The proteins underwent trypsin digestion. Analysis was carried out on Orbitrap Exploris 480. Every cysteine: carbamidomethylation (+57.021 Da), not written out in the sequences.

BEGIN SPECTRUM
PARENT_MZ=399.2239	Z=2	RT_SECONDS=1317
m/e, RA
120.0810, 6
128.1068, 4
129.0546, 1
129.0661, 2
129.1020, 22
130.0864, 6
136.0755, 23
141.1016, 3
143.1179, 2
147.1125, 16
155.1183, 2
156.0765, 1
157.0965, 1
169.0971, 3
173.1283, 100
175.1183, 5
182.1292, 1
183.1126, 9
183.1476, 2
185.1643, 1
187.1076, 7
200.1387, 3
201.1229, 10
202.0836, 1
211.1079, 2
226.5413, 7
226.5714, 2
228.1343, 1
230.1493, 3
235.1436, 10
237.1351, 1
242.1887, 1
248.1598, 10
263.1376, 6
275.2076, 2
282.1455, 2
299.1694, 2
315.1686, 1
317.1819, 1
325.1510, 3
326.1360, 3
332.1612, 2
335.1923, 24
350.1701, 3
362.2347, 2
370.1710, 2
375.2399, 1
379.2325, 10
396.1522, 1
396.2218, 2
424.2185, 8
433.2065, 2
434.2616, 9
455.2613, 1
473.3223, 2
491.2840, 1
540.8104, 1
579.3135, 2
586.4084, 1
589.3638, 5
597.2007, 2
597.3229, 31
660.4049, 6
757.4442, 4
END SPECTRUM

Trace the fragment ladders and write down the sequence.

Precursor neutral mass is 796.433 Da (m/z 399.2239, charge state 2+).

The y series goes from the C-terminus, and its starting value is water plus a proton (19.018):
y1 147.1125: +128.0947 = K
y2 248.1598: +101.0473 = T
y3 335.1923: +87.0325 = S
y4 434.2616: +99.0693 = V
y5 597.3229: +163.0613 = Y
Subtract the last y ion from the whole peptide (MH+): 200.12 = possibly L/I + S, or T + V

These steps get as far as [200.12 Da]YVSTK, leaving the gaps open.

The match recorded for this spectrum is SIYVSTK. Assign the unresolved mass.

- SI: calculated 200.116, observed 200.12
The whole peptide comes to 796.433 Da, against 796.433 measured.

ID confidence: near certain, 99%
Ions assigned: 147.1125 is y1, 248.1598 is y2, 335.1923 is y3, 434.2616 is y4, 597.3229 is y5, 201.1229 is b2, 129.1020 is y1-H2O, 130.0864 is y1-NH3, 230.1493 is y2-H2O, 317.1819 is y3-H2O, 579.3135 is y5-H2O, 183.1126 is b2-H2O, 173.1283 is a2, 169.0971 is internal VS-H2O, 187.1076 is internal VS, 235.1436 is internal YV-CO, 263.1376 is internal YV, 332.1612 is internal YVS-H2O, 350.1701 is internal YVS, 136.0755 is imm Y